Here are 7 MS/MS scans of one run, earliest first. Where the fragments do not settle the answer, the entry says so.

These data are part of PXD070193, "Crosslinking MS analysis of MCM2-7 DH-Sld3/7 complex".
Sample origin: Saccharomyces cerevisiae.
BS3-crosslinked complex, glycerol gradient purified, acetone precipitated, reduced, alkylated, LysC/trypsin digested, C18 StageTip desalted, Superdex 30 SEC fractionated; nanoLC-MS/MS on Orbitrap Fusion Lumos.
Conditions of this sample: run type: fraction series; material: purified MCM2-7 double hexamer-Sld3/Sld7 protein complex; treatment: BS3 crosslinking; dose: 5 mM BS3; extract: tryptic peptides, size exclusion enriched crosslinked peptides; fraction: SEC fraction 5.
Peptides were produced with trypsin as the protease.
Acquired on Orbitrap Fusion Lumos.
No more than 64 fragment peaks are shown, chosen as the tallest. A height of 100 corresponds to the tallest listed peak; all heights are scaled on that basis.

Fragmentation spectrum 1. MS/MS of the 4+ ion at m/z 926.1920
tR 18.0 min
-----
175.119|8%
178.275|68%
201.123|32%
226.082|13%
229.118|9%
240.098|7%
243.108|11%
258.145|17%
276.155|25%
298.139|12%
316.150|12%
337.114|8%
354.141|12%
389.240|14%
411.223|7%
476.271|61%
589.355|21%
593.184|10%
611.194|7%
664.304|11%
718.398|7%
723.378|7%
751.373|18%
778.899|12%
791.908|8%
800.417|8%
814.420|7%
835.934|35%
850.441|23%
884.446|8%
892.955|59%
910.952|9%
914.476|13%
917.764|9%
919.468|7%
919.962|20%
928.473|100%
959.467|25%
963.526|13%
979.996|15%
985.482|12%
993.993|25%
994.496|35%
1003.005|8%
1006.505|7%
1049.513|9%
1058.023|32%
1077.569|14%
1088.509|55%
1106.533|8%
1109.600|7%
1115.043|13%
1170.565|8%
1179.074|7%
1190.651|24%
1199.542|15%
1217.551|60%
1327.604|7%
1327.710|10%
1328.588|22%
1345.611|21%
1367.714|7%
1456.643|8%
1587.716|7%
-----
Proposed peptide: DISIANHVINIHTGNANAMQNQQEEN[Ammonia-loss]GSEISIEK (confidence 70%)
Explained peaks:
-----
175.119|8% = ?
178.275|68% = ?
201.123|32% = a2
226.082|13% = ?
229.118|9% = b2
240.098|7% = ?
243.108|11% = int. QN
258.145|17% = y2-H2O
276.155|25% = y2
298.139|12% = b3-H2O
316.150|12% = b3
337.114|8% = ?
354.141|12% = ?
389.240|14% = y3
411.223|7% = b4-H2O
476.271|61% = y4
589.355|21% = y5
593.184|10% = ?
611.194|7% = ?
664.304|11% = y12-H2O++
718.398|7% = y6
723.378|7% = a7
751.373|18% = b7
778.899|12% = ?
791.908|8% = b15-NH3++
800.417|8% = b15++
814.420|7% = ?
835.934|35% = b16++
850.441|23% = b8
884.446|8% = b17-NH3++
892.955|59% = b17++
910.952|9% = ?
914.476|13% = ?
917.764|9% = ?
919.468|7% = b18-H2O++
919.962|20% = b18-NH3++
928.473|100% = b18++
959.467|25% = y9
963.526|13% = b9
979.996|15% = ?
985.482|12% = b19-NH3++
993.993|25% = b19++
994.496|35% = b19++ isotope
1003.005|8% = ?
1006.505|7% = ?
1049.513|9% = b20-NH3++
1058.023|32% = b20++
1077.569|14% = b10
1088.509|55% = y10
1106.533|8% = b21-NH3++
1109.600|7% = ?
1115.043|13% = b21++
1170.565|8% = b22-NH3++
1179.074|7% = b22++
1190.651|24% = b11
1199.542|15% = y11-H2O
1217.551|60% = y11
1327.604|7% = y12-H2O
1327.710|10% = b12
1328.588|22% = y12-NH3
1345.611|21% = y12
1367.714|7% = ?
1456.643|8% = y13-NH3
1587.716|7% = y14
-----

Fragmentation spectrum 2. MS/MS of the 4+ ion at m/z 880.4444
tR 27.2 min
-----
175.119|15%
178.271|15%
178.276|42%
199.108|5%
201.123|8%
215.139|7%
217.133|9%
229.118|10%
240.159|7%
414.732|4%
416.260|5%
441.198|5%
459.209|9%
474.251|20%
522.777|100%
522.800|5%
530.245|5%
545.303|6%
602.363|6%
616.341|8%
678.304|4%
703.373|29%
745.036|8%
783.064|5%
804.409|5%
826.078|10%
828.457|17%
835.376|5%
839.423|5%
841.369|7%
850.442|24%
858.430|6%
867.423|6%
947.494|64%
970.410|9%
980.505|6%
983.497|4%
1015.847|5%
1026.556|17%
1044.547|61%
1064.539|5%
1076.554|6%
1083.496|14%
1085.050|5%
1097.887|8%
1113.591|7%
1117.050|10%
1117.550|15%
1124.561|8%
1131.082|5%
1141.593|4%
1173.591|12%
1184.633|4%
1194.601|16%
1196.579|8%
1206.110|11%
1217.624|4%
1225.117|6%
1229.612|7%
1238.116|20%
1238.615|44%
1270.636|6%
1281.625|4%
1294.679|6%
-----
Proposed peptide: IDTELASHIVDLHM[Oxidation]K[Acetyl]RDEAIEPPFSAEQLR (confidence 75%)
Explained peaks:
-----
175.119|15% = y1
178.271|15% = ?
178.276|42% = ?
199.108|5% = ?
201.123|8% = a2
215.139|7% = ?
217.133|9% = ?
229.118|10% = b2
240.159|7% = ?
414.732|4% = ?
416.260|5% = y3
441.198|5% = b4-H2O
459.209|9% = b4
474.251|20% = y8++
522.777|100% = y9++
522.800|5% = ?
530.245|5% = ?
545.303|6% = y4
602.363|6% = ?
616.341|8% = y5
678.304|4% = ?
703.373|29% = y6
745.036|8% = b19+++
783.064|5% = ?
804.409|5% = ?
826.078|10% = ?
828.457|17% = ?
835.376|5% = ?
839.423|5% = a8
841.369|7% = ?
850.442|24% = y7
858.430|6% = ?
867.423|6% = b8
947.494|64% = y8
970.410|9% = ?
980.505|6% = b9
983.497|4% = ?
1015.847|5% = ?
1026.556|17% = ?
1044.547|61% = y9
1064.539|5% = ?
1076.554|6% = ?
1083.496|14% = ?
1085.050|5% = ?
1097.887|8% = ?
1113.591|7% = ?
1117.050|10% = b19++
1117.550|15% = b19++ isotope
1124.561|8% = ?
1131.082|5% = ?
1141.593|4% = ?
1173.591|12% = y10
1184.633|4% = ?
1194.601|16% = b11
1196.579|8% = ?
1206.110|11% = ?
1217.624|4% = ?
1225.117|6% = ?
1229.612|7% = ?
1238.116|20% = b21++
1238.615|44% = b21++ isotope
1270.636|6% = ?
1281.625|4% = ?
1294.679|6% = ?
-----

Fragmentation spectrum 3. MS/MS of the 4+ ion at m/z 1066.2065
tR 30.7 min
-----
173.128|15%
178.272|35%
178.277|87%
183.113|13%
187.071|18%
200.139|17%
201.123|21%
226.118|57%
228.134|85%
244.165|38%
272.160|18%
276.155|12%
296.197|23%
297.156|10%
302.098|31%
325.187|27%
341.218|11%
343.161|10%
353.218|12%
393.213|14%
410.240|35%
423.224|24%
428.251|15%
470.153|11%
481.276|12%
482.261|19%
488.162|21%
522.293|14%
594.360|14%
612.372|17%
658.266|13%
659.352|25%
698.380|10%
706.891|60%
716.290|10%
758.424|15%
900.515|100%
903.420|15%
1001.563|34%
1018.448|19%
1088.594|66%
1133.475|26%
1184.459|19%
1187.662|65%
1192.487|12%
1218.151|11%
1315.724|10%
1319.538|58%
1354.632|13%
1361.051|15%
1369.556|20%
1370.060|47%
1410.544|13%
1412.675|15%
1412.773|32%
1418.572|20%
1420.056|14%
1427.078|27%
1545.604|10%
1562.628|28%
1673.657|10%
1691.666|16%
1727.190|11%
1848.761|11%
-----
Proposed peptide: LNLSLAVGEDADINPEEHS[Phospho]NSGAGVENEGEDDEDHVFEK isolated at M+1 (confidence 35%); LNLSLAVGEDADINPEEHSNS[Phospho]GAGVENEGEDDEDHVFEK isolated at M+1 (confidence 35%); LNLSLAVGEDADINPEEHS[Phospho]N[Deamidated]SGAGVENEGEDDEDHVFEK (confidence 10%); LNLSLAVGEDADIN[Deamidated]PEEHS[Phospho]NSGAGVENEGEDDEDHVFEK (confidence 5%)
Protein match: DNA replication licensing factor MCM3 (MCM3, P24279)
Location: 586-624
Protein's organism: Saccharomyces cerevisiae
Explained peaks (best match):
-----
173.128|15% = ?
178.272|35% = ?
178.277|87% = ?
183.113|13% = ?
187.071|18% = ?
200.139|17% = a2
201.123|21% = ?
226.118|57% = ?
228.134|85% = b2
244.165|38% = ?
272.160|18% = int. SLA
276.155|12% = y2
296.197|23% = ?
297.156|10% = ?
302.098|31% = int. GED
325.187|27% = int. INP
341.218|11% = b3
343.161|10% = int. DIN
353.218|12% = ?
393.213|14% = ?
410.240|35% = b4-H2O
423.224|24% = y3
428.251|15% = b4
470.153|11% = ?
481.276|12% = ?
482.261|19% = ?
488.162|21% = ?
522.293|14% = y4
594.360|14% = b6-H2O
612.372|17% = b6
658.266|13% = ?
659.352|25% = y5
698.380|10% = ?
706.891|60% = ?
716.290|10% = ?
758.424|15% = ?
900.515|100% = ?
903.420|15% = y7
1001.563|34% = ?
1018.448|19% = y8
1088.594|66% = ?
1133.475|26% = y9
1184.459|19% = ?
1187.662|65% = ?
1192.487|12% = ?
1218.151|11% = ?
1315.724|10% = ?
1319.538|58% = y11
1354.632|13% = ?
1361.051|15% = ?
1369.556|20% = y25-H3PO4++
1370.060|47% = y25-H3PO4++ isotope
1410.544|13% = ?
1412.675|15% = ?
1412.773|32% = ?
1418.572|20% = ?
1420.056|14% = ?
1427.078|27% = ?
1545.604|10% = y13-NH3
1562.628|28% = y13
1673.657|10% = y14-H2O
1691.666|16% = y14
1727.190|11% = ?
1848.761|11% = ?
-----

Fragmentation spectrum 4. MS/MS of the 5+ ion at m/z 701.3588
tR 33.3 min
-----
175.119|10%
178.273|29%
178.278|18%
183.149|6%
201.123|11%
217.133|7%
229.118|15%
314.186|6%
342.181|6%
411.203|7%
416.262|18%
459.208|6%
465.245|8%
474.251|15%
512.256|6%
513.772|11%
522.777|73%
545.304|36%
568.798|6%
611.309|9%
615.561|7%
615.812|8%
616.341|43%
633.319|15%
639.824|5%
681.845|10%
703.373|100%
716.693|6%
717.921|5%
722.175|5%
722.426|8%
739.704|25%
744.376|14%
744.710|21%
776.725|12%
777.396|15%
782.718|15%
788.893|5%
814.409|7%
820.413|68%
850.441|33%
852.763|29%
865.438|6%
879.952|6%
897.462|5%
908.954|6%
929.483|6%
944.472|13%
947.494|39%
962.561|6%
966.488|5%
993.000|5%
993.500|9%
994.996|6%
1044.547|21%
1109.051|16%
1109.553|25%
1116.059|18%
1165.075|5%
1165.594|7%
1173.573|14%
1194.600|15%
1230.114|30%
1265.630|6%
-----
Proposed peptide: IDTELASHIVDLHMK[Acetyl]RDEAIEPPFSAEQLR (confidence 35%)
Explained peaks:
-----
175.119|10% = y1
178.273|29% = ?
178.278|18% = ?
183.149|6% = ?
201.123|11% = a2
217.133|7% = ?
229.118|15% = b2
314.186|6% = ?
342.181|6% = int. PPF
411.203|7% = ?
416.262|18% = y3
459.208|6% = b4
465.245|8% = y8-H2O++
474.251|15% = y8++
512.256|6% = ?
513.772|11% = y9-H2O++
522.777|73% = y9++
545.304|36% = y4
568.798|6% = ?
611.309|9% = ?
615.561|7% = ?
615.812|8% = ?
616.341|43% = y5
633.319|15% = ?
639.824|5% = ?
681.845|10% = ?
703.373|100% = y6
716.693|6% = ?
717.921|5% = ?
722.175|5% = ?
722.426|8% = ?
739.704|25% = b19+++
744.376|14% = ?
744.710|21% = ?
776.725|12% = ?
777.396|15% = b20+++
782.718|15% = ?
788.893|5% = ?
814.409|7% = ?
820.413|68% = b21+++
850.441|33% = y7
852.763|29% = b22+++
865.438|6% = ?
879.952|6% = ?
897.462|5% = ?
908.954|6% = ?
929.483|6% = y8-H2O
944.472|13% = ?
947.494|39% = y8
962.561|6% = ?
966.488|5% = ?
993.000|5% = ?
993.500|9% = ?
994.996|6% = ?
1044.547|21% = y9
1109.051|16% = b19++
1109.553|25% = b19++ isotope
1116.059|18% = ?
1165.075|5% = ?
1165.594|7% = b20++
1173.573|14% = ?
1194.600|15% = b11
1230.114|30% = b21++
1265.630|6% = ?
-----

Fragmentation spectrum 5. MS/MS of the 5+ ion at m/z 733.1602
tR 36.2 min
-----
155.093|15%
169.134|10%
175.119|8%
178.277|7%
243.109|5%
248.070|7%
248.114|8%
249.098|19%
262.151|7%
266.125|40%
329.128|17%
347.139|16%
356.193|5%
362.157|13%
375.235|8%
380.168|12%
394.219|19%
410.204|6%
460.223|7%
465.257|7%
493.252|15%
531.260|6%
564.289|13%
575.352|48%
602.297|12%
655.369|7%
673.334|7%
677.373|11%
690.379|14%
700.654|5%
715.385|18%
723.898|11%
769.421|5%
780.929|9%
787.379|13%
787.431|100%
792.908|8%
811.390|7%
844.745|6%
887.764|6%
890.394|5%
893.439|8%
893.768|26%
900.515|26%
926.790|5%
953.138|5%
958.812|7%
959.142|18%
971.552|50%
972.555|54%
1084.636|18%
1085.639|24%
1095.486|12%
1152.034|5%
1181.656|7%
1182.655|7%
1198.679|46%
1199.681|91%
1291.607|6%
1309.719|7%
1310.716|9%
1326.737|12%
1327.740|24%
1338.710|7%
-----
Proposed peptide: C[Carbamidomethyl]SVIAAANPVFGQYDVNRDPHQNIALPDSLLSR, carrying an aluminium ion in place of three protons (+23.958 Da) at an undetermined site (confidence 90%)
Protein match: DNA replication licensing factor MCM3 (MCM3, P24279)
Location: 510-542
Protein's organism: Saccharomyces cerevisiae
Explained peaks:
-----
155.093|15% = ?
169.134|10% = ?
175.119|8% = y1
178.277|7% = ?
243.109|5% = int. QN
248.070|7% = b2
248.114|8% = ?
249.098|19% = ?
262.151|7% = y2
266.125|40% = int. HQ
329.128|17% = b3-H2O
347.139|16% = b3
356.193|5% = int. QNI
362.157|13% = ?
375.235|8% = y3
380.168|12% = int. HQN
394.219|19% = y7++
410.204|6% = ?
460.223|7% = b4
465.257|7% = ?
493.252|15% = int. HQNI
531.260|6% = b5
564.289|13% = ?
575.352|48% = y5
602.297|12% = b6
655.369|7% = ?
673.334|7% = b7
677.373|11% = ?
690.379|14% = y6
700.654|5% = ?
715.385|18% = ?
723.898|11% = ?
769.421|5% = y7-H2O
780.929|9% = y14++
787.379|13% = b8
787.431|100% = y7
792.908|8% = ?
811.390|7% = ?
844.745|6% = y22+++
887.764|6% = ?
890.394|5% = ?
893.439|8% = ?
893.768|26% = y23+++
900.515|26% = y8
926.790|5% = y24+++
953.138|5% = ?
958.812|7% = ?
959.142|18% = y25+++
971.552|50% = y9
972.555|54% = y9 isotope
1084.636|18% = y10
1085.639|24% = y10 isotope
1095.486|12% = ?
1152.034|5% = ?
1181.656|7% = y11-NH3
1182.655|7% = y11-NH3 isotope
1198.679|46% = y11
1199.681|91% = ?
1291.607|6% = ?
1309.719|7% = y12-NH3
1310.716|9% = y12-NH3 isotope
1326.737|12% = y12
1327.740|24% = ?
1338.710|7% = ?
-----

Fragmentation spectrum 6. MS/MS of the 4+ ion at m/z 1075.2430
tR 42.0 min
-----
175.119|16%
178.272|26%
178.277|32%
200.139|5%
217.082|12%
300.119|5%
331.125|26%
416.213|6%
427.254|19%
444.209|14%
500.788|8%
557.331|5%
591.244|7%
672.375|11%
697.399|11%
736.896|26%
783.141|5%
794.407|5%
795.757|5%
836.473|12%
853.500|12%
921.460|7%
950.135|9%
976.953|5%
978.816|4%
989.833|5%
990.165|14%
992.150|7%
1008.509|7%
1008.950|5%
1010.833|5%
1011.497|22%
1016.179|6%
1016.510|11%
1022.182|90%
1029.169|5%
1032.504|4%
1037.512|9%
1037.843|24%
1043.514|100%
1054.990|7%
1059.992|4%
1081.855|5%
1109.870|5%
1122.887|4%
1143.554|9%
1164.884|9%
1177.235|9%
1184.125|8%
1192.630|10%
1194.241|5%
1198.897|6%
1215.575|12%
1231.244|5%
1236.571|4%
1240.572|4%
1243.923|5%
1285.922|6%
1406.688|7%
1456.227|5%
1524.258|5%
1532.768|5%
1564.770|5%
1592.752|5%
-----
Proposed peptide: SENLM[Oxidation]DTTMDPPSSM[Dioxidation]NDALREVVEDETELFPPNLTRR (confidence 20%); SENLM[Oxidation]DTTM[Dioxidation]DPPSSMNDALREVVEDETELFPPNLTRR (confidence 10%)
Explained peaks (best match):
-----
175.119|16% = y1
178.272|26% = ?
178.277|32% = ?
200.139|5% = ?
217.082|12% = b2
300.119|5% = ?
331.125|26% = b3
416.213|6% = a4
427.254|19% = y7++
444.209|14% = b4
500.788|8% = y8++
557.331|5% = y9++
591.244|7% = b5
672.375|11% = y11++
697.399|11% = ?
736.896|26% = y12++
783.141|5% = ?
794.407|5% = y13++
795.757|5% = ?
836.473|12% = y7-NH3
853.500|12% = y7
921.460|7% = ?
950.135|9% = ?
976.953|5% = ?
978.816|4% = ?
989.833|5% = ?
990.165|14% = ?
992.150|7% = ?
1008.509|7% = ?
1008.950|5% = ?
1010.833|5% = ?
1011.497|22% = ?
1016.179|6% = ?
1016.510|11% = ?
1022.182|90% = ?
1029.169|5% = ?
1032.504|4% = ?
1037.512|9% = ?
1037.843|24% = ?
1043.514|100% = ?
1054.990|7% = ?
1059.992|4% = ?
1081.855|5% = ?
1109.870|5% = ?
1122.887|4% = ?
1143.554|9% = ?
1164.884|9% = ?
1177.235|9% = ?
1184.125|8% = y20-NH3++
1192.630|10% = y20++
1194.241|5% = ?
1198.897|6% = ?
1215.575|12% = ?
1231.244|5% = ?
1236.571|4% = y32+++
1240.572|4% = ?
1243.923|5% = ?
1285.922|6% = ?
1406.688|7% = ?
1456.227|5% = ?
1524.258|5% = ?
1532.768|5% = ?
1564.770|5% = ?
1592.752|5% = ?
-----

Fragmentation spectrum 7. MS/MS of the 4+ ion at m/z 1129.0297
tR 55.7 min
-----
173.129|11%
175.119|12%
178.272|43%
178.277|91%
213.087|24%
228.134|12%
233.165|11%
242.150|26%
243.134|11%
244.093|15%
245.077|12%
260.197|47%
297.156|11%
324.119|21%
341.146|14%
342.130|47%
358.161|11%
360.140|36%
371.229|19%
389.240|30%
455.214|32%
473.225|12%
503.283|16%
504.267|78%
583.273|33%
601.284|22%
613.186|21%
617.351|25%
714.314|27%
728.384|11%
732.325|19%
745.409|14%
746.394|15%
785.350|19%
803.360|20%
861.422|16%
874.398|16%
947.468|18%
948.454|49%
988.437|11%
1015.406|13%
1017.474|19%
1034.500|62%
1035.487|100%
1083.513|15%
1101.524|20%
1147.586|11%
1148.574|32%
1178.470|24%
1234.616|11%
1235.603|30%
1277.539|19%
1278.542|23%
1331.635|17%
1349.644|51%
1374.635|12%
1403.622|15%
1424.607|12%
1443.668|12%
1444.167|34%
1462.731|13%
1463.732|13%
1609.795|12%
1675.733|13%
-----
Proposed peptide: ETELQMAANLQANNVYQDNERDQEVFLNSLSSDEIN[Deamidated]ELK (confidence 98%)
Mods: deamidation on N36
Chemical formula: C189H298N52O74S
Precursor error: +0.5 ppm
Bond coverage: 22 of 38
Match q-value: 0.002
Protein match: DNA replication licensing factor MCM6 (MCM6, P53091)
Location: 479-517
Protein's organism: Saccharomyces cerevisiae
Explained peaks:
-----
173.129|11% = ?
175.119|12% = ?
178.272|43% = ?
178.277|91% = ?
213.087|24% = b2-H2O
228.134|12% = int. NL
233.165|11% = ?
242.150|26% = int. LQ
243.134|11% = int. EL
244.093|15% = int. QD
245.077|12% = int. DE
260.197|47% = y2
297.156|11% = ?
324.119|21% = ?
341.146|14% = ?
342.130|47% = b3-H2O
358.161|11% = int. DEI
360.140|36% = b3
371.229|19% = y3-H2O
389.240|30% = y3
455.214|32% = b4-H2O
473.225|12% = b4
503.283|16% = ?
504.267|78% = y4
583.273|33% = b5-H2O
601.284|22% = b5
613.186|21% = ?
617.351|25% = y5
714.314|27% = b6-H2O
728.384|11% = y6-H2O
732.325|19% = b6
745.409|14% = ?
746.394|15% = y6
785.350|19% = b7-H2O
803.360|20% = b7
861.422|16% = y7
874.398|16% = b8
947.468|18% = ?
948.454|49% = y8
988.437|11% = b9
1015.406|13% = ?
1017.474|19% = y9-H2O
1034.500|62% = ?
1035.487|100% = y9
1083.513|15% = b10-H2O
1101.524|20% = b10
1147.586|11% = ?
1148.574|32% = y10
1178.470|24% = ?
1234.616|11% = ?
1235.603|30% = y11
1277.539|19% = ?
1278.542|23% = ?
1331.635|17% = y12-H2O
1349.644|51% = y12
1374.635|12% = ?
1403.622|15% = ?
1424.607|12% = ?
1443.668|12% = y24++
1444.167|34% = y24++ isotope
1462.731|13% = y13
1463.732|13% = y13 isotope
1609.795|12% = y14
1675.733|13% = ?
-----